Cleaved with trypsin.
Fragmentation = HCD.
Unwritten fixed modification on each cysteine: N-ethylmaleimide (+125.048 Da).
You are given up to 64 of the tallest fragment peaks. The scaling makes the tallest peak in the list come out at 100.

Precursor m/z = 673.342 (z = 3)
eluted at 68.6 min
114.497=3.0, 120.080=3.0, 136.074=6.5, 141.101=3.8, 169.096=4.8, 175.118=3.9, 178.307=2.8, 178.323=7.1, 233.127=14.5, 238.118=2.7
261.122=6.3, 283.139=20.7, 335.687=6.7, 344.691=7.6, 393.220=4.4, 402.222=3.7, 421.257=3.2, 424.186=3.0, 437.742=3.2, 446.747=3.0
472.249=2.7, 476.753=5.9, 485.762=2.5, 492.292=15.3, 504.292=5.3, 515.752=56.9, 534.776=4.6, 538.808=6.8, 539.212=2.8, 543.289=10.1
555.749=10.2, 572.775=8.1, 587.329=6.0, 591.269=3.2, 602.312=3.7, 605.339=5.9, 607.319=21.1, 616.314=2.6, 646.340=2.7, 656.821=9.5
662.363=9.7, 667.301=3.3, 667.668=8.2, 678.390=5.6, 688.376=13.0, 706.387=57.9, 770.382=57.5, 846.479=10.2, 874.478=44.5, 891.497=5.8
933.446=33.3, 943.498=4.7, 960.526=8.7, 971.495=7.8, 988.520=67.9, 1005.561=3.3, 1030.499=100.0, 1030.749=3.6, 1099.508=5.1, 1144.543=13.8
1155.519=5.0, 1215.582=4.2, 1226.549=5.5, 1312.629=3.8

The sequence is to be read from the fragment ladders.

The precursor, m/z 673.342 with charge state 3+, has neutral mass 2017.004 Da.

y series | from C-terminus | start H2O + H+ (19.018):
y1 175.118: +156.100 = R
y3 421.257: +246.139 = a mass that would fit F + V
y4 492.292: +71.035 = A
y5 607.319: +115.027 = D
y6 770.382: +163.063 = Y
y7 933.446: +163.064 = Y
y8 1030.499: +97.053 = P
y9 1144.543: +114.044 = N
y10 1215.582: +71.039 = A
y11 1312.629: +97.047 = P
From the final y ion to the whole peptide (MH+): 705.38 = an unread stretch

b ions in order from the N-terminus, measured from a proton (1.007):
b? 504.292: +503.285 = an unread stretch
b? 605.339: +101.047 = T
b? 706.387: +101.048 = T
b? 874.478: +168.091 = a mass that would fit A + P
b? 988.520: +114.042 = N

Sequence with mass gaps: <503.285>TTPANPYYDA<246.139>R.

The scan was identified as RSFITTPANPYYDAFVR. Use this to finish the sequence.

RSFI accounts for the 503.285 gap (calc. 503.286).
FV accounts for the 246.139 gap (calc. 246.137).
Its calculated mass is 2017.006 Da, and the precursor gives 2017.004.

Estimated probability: 99%
Assigned peaks: y8 at 1030.50, b9 at 988.52, b6 at 706.39, y6 at 770.38, y8(2+) at 515.75, b8 at 874.48, y7 at 933.45, y5 at 607.32, PAN internal at 283.14, y4 at 492.29, PY-28 internal at 233.13, y9 at 1144.54, b6-18 at 688.38, a8 at 846.48, b10(2+) at 543.29, y11(2+) at 656.82, a9 at 960.53, p-17(3+) at 667.67, y9(2+) at 572.78, b9-17 at 971.50, b6-18(2+) at 344.69, Imm-Y at 136.07, PY internal at 261.12, b5-18 at 587.33, b5 at 605.34, a6 at 678.39, b4 at 504.29, PA internal at 169.10, b10-17(2+) at 534.78, b7-18(2+) at 393.22, y10 at 1215.58, y1 at 175.12, y11 at 1312.63, PA-28 internal at 141.10, b7(2+) at 402.22, y3 at 421.26, b8(2+) at 437.74, PYY internal at 424.19, Imm-F at 120.08, PYYD internal at 539.21, b11-17(2+) at 616.31, b9-18(2+) at 485.76